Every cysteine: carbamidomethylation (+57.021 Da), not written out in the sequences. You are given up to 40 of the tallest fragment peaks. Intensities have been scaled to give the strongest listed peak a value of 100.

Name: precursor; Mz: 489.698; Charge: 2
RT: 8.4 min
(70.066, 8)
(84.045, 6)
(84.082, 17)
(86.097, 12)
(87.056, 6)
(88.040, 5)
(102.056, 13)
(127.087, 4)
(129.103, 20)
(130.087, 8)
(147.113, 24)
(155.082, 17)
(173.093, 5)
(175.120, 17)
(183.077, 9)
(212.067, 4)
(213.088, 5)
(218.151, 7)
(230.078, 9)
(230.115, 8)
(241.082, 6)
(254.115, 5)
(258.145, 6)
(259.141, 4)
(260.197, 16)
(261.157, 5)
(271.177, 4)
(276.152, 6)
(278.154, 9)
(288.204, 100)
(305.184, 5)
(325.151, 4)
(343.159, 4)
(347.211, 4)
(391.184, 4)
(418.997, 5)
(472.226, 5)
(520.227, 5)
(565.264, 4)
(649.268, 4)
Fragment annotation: 84.045 [immonium E-H2O], 84.082 [immonium K-NH3], 88.040 [immonium D], 102.056 [a1], 129.103 [y1-H2O], 130.087 [y1-NH3], 147.113 [y1], 173.093 [a2], 183.077 [b2-H2O], 258.145 [y2-H2O], 391.184 [y3], 520.227 [y4], 649.268 [y5]
Proposed peptide: EAEEEDEK
Match probability: 0.99
Modifications: none
Formula: C38H59N9O21
Calculated mass: 977.3825 Da
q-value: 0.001
Protein match: Kinetochore protein NDC80 homolog (NDC80, O14777)
Species: Homo sapiens
Precursor neutral mass: 977.381 Da

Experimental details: Organism: Homo sapiens. Sample details: time: 7 h; method: label-free. The digestion used trypsin. Spectra were acquired by HCD fragmentation.